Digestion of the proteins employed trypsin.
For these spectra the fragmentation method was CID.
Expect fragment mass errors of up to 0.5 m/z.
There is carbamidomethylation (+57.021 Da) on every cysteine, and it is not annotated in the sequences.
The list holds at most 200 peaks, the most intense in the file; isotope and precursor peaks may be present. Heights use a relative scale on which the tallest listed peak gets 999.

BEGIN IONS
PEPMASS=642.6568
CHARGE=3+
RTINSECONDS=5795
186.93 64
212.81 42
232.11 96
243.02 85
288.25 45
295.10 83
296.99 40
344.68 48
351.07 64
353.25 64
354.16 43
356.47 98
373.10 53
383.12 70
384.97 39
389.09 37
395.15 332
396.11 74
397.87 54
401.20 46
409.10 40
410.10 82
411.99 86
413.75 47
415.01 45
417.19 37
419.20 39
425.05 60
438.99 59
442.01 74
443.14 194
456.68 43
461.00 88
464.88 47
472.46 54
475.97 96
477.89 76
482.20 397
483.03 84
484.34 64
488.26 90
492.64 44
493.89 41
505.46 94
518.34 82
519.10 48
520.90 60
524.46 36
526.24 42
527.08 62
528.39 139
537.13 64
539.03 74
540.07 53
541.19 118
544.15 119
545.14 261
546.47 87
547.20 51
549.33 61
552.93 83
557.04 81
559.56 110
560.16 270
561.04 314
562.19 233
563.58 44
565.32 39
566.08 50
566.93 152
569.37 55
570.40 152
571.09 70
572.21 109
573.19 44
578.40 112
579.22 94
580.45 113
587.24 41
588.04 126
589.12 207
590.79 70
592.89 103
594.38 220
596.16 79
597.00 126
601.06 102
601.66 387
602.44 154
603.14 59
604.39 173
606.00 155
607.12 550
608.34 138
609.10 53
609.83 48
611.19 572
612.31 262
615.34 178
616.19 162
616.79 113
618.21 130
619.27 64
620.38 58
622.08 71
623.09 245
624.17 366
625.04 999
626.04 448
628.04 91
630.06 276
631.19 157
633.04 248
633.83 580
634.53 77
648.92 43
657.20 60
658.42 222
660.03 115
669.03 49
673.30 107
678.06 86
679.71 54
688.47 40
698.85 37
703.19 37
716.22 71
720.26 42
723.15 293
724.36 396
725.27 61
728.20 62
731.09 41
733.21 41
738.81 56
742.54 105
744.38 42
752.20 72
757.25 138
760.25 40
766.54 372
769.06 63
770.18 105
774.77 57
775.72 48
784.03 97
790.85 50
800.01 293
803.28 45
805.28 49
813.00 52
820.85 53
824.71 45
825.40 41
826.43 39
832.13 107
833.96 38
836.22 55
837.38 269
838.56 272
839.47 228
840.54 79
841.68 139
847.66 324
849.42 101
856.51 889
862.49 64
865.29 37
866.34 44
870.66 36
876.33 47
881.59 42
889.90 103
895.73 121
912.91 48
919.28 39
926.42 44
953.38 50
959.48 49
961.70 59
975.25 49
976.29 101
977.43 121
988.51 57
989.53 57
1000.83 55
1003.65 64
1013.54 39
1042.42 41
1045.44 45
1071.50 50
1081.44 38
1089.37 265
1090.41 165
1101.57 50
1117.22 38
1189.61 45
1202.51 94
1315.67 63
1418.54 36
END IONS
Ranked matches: {"DVLDEATTMILLESYGR": "confident"}
Modifications: none
Calculated monoisotopic mass: 1924.9452 Da
Mass error: +1.8 ppm
Explained intensity: 30%
Bond coverage: 13 of 16
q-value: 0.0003
Order not shown by the fragments: D1-V2, A6-T7, G16-R17
Fragment matches: y15^2 856.51, y5 611.19, y4 482.20, y6 724.36, b11^2 601.66, b14^2 766.54, y3 395.15, b15^2 or y15-18^2 847.66, y14^2 800.01, y7 837.38, b10 1089.37, y5 M+1 612.31, b10^2 545.14, b12^2 658.42, b4 443.14, b10 M+1 1090.41, y9^2 541.19, b5 572.21, y13^2 742.54, b11-18^2 592.89, b9 976.29, y2 232.11, y8^2 475.97, b11 1202.51, y12^2 678.06, y4 M+1 483.03, y3 M+1 396.11, b12 1315.67, y6 M+1 725.27, b5 M+1 573.19, b7 744.38, y9 1081.44